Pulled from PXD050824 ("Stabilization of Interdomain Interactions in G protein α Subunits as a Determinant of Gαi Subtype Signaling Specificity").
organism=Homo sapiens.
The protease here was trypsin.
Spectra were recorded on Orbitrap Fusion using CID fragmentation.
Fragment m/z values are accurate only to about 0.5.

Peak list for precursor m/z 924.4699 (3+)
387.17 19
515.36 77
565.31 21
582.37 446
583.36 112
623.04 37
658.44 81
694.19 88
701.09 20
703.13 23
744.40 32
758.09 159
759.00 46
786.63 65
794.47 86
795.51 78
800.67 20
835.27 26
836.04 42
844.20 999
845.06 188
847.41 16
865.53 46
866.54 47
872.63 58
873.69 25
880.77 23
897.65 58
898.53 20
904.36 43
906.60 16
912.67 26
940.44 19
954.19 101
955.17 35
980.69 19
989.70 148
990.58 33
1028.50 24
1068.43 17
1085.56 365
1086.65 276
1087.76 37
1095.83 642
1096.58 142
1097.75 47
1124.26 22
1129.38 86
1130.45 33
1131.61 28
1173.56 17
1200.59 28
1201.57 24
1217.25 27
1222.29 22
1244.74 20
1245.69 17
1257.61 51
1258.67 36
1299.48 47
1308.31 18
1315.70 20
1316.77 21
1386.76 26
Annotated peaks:
y6 582.37
y8 +PD 794.47
y9 +A 865.53
y10 +Y 1028.50
y11 +G 1085.56
y12 +N[+0.9840] 1200.59
y13 +G 1257.61
y22^2+ 1129.38
y24^2+ +AD 1222.29
b3 +[+229.1629]-VAD 515.36
b6 +REP 897.65
b9 +SFL 1244.74
b9^2+ 623.04
b10 +A 1315.70
b10^2+ 658.44
b11 +A 1386.76
b11^2+ 694.19
b12^2+ +Q 758.09
b13^2+ +G 786.63
b14^2+ +N[+0.9840] 844.20
b15^2+ +G 872.63
b16^2+ +Y 954.19
b17^2+ +A 989.70
b19^2+ +PD 1095.83
b20^2+ +G 1124.26
y6-NH3 565.31
y6 13C 583.36
b6 13C 898.53
y11 13C 1086.65
y12 13C 1201.57
b9 13C 1245.69
y13 13C 1258.67
Sequence: [+229.1629]-VADREPSFLAAQGN[+0.9840]GYAPDGPPGVR (confident, 99%)
Theoretical neutral mass: 2770.3877 Da; Precursor error: +0.0 ppm; Intensity explained: 78%; Backbone bonds with an ion: 14 of 24; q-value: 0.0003; Species: Homo sapiens; Observed mass: 2770.388 Da; Stretches of unproven order: A2-D3, R4-P6, S7-L9, P18-D19, P21-R25